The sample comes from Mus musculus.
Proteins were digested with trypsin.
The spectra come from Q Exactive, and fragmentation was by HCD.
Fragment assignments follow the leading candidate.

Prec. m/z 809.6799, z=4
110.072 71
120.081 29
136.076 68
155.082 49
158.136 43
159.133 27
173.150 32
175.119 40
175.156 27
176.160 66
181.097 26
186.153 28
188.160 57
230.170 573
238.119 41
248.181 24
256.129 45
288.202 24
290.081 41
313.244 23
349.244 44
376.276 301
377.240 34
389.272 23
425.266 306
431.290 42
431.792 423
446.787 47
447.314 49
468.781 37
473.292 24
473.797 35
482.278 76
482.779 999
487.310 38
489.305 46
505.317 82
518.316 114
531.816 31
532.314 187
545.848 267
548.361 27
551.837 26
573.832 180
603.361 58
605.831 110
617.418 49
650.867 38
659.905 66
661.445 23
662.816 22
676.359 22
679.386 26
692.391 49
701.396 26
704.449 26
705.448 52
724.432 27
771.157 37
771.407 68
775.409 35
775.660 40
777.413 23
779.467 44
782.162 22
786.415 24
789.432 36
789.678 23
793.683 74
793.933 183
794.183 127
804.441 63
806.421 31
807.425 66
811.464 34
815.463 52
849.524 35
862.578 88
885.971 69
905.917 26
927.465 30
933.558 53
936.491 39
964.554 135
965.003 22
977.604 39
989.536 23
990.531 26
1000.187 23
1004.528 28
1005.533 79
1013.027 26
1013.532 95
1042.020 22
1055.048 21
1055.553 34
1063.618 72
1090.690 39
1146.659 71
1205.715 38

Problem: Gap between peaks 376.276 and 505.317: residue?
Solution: The residue mass of glutamate (E) is 129.043, which matches the gap of 129.041.

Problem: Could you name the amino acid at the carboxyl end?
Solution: Lysine [K].

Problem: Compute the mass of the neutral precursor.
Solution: 3234.690 Da, which is the difference m/z − 1.00728 multiplied by 4.

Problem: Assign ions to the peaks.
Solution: 376.276: y1, 505.317: y2, 862.578: y3, 431.792: y3²⁺, 977.604: y4, 489.305: y4²⁺, 1090.690: y5, 545.848: y5²⁺, 1205.715: y6, 603.361: y6²⁺, 659.905: y7²⁺, 724.432: y8²⁺, 804.441: y9²⁺, 885.971: y10²⁺, 936.491: y11²⁺, 965.003: y12²⁺, 1013.532: y13²⁺, 377.240: b1, 849.524: b3, 425.266: b3²⁺, 964.554: b4, 482.779: b4²⁺, 1063.618: b5, 532.314: b5²⁺, 605.831: b6²⁺, 487.310: y2-H2O, 1004.528: y13-H2O²⁺, 1146.659: b6-CH4SO, 349.244: a1, 793.683: precursor-CH4SO⁴⁺, 155.082: internal-PG, 238.119: internal-PGT-H2O, 256.129: internal-PGT, 290.081: internal-C[+57.0215]E, 473.292: internal-K[+229.1629]D, 120.081: Imm-F, 136.076: Imm-Y, 230.170: cleaved tag, 793.933: precursor-CH4SO⁴⁺ iso1, 794.183: precursor-CH4SO⁴⁺ iso2

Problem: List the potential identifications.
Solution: [+229.1629]-FK[+229.1629]DDVM[+15.9949]PGTYC[+57.0215]EIDLDK[+229.1629]EK[+229.1629]
How sure: 99%
Competing matches: none

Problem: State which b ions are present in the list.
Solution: b1, b3, b4, b5 and b6.

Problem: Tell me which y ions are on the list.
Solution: y1, y2, y3, y4, y5, y6, y7, y8, y9, y10, y11, y12 and y13.